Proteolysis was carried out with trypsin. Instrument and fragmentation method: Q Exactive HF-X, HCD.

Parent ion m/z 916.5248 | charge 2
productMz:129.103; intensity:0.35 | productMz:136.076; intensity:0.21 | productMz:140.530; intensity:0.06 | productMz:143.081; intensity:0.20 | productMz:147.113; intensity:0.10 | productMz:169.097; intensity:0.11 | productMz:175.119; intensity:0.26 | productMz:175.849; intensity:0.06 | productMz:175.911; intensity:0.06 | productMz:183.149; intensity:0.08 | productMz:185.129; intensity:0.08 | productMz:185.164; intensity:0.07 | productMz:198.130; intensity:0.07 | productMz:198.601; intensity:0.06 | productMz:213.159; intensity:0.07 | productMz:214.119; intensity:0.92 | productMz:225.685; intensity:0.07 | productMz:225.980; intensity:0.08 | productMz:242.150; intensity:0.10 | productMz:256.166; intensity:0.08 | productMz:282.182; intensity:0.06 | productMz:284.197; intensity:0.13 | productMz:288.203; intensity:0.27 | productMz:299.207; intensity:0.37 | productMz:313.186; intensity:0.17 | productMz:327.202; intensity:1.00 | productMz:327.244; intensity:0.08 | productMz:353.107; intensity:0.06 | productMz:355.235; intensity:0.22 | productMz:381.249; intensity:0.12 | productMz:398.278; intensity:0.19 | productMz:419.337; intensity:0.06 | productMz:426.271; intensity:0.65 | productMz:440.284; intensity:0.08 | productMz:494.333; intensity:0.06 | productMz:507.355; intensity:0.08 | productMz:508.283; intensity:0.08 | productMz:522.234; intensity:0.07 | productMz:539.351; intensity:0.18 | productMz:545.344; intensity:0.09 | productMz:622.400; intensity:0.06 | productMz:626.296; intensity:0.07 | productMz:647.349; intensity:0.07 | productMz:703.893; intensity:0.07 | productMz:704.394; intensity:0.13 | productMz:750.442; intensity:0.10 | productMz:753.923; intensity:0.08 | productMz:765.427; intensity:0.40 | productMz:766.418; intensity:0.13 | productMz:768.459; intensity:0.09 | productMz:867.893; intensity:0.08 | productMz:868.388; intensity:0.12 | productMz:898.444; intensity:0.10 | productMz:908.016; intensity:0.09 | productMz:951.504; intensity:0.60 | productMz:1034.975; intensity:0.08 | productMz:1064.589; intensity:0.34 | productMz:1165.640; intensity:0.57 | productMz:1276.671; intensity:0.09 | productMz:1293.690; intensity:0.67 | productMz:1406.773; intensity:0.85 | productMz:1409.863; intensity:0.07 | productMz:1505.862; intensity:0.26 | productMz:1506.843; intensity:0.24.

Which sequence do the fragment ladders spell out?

Taking the precursor at m/z 916.5248 with its charge of 2+, we get a neutral mass of 1831.035 Da.

y series, read from the C-terminus, beginning at water plus a proton (19.018):
y1 175.119: +156.101 = R
y2 288.203: +113.084 = L/I
y4 545.344: +257.141 = a mass that would fit E + K, or R + T
y6 765.427: +220.083 = a mass that would fit G + Y
y7 951.504: +186.077 = W
y8 1064.589: +113.085 = L/I
y9 1165.640: +101.051 = T
y10 1293.690: +128.050 = Q
y11 1406.773: +113.083 = L/I
Subtracting the last y ion from MH+: 425.27 = a gap, left open

b series from the N-terminal end, starting value H+ (1.007):
b2 143.081: +142.074 = maybe A + A
b3 214.119: +71.038 = A
b4 327.202: +113.083 = L/I
b5 426.271: +99.069 = V
b6 539.351: +113.080 = L/I
b8 768.459: +229.108 = a mass that would fit Q + T

So far the sequence reads (142.074 Da)ALVLQTLW(220.083 Da)(257.141 Da)LR, with masses in place of the unread parts. Read L as L or I.

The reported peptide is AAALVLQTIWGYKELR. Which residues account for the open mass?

- AA: calculated 142.074, observed 142.074
- GY: calculated 220.085, observed 220.083
- KE: calculated 257.138, observed 257.141
The peptide's calculated mass is 1831.036 Da.

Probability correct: 0.99
Marked peaks: y1 (175.119), y2 (288.203), y4 (545.344), y6 (765.427), y7 (951.504), y8 (1064.589), y9 (1165.640), y10 (1293.690), y10++ (647.349), y11 (1406.773), y11++ (703.893), y12 (1505.862), b2 (143.081), b3 (214.119), b4 (327.202), b5 (426.271), b6 (539.351), b8 (768.459), y10-NH3 (1276.671), b8-H2O (750.442), a4 (299.207), a5 (398.278), p-NH3++ (908.016), internal AL (185.129), internal LV-CO (185.164), internal LV (213.159), internal LQ (242.150), internal AAL (256.166), internal ALV (284.197), internal AALV (355.235), Imm-Y (136.076)